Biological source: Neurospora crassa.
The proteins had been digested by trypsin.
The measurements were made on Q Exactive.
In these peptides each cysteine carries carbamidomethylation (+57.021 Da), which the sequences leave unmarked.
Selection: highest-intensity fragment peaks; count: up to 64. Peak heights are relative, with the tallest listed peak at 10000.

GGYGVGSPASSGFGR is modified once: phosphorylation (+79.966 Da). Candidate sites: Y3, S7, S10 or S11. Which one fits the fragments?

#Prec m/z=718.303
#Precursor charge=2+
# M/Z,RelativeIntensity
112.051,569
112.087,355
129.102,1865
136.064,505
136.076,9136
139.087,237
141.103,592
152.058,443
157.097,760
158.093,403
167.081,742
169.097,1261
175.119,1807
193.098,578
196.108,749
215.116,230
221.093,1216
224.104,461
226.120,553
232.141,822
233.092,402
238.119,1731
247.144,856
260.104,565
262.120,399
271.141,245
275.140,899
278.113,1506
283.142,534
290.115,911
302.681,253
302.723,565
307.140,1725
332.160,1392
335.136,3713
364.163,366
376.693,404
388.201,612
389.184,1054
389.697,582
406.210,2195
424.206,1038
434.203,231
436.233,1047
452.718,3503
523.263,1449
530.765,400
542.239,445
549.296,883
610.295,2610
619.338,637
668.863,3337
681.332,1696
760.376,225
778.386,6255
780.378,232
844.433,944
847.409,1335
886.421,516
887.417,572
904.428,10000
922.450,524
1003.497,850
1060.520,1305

GGYGVGS(ph)PASSGFGR, modified at S7. ion(s): y6 at 610.295, y7 at 681.332 and y8 at 778.386 | fits: S7 | does not fit: S10. A modification at S7 accounts for b3 at 278.113, b4 at 335.136 and b5 at 434.203, whereas one at Y3 does not. ion(s): y6 at 610.295, y7 at 681.332 and y8 at 778.386 | fits: S7 | does not fit: S11.

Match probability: 0.99
Fragment assignments: 112.087 imm. R-NH3 | 129.102 internal-GV-CO | 136.076 imm. Y | 141.103 internal-PA-CO | 157.097 internal-GV | 158.093 y1-NH3 | 169.097 internal-PA | 175.119 y1 | 193.098 internal-GY-CO | 215.116 y2-NH3 | 221.093 internal-GY | 232.141 y2 | 260.104 b3-H2O | 262.120 internal-GFG | 278.113 b3 | 307.140 a4 | 335.136 b4 | 389.697 y8++ | 406.210 a5 | 424.206 y9-H3PO4++ | 434.203 b5 | 436.233 y4 | 452.718 y10-H3PO4++ | 523.263 y5 | 530.765 y12-H3PO4++ | 542.239 y11-H2O++ | 610.295 y6 | 681.332 y7 | 760.376 y8-H2O | 778.386 y8 | 847.409 y9-H3PO4 | 904.428 y10-H3PO4 | 1003.497 y11-H3PO4 | 1060.520 y12-H3PO4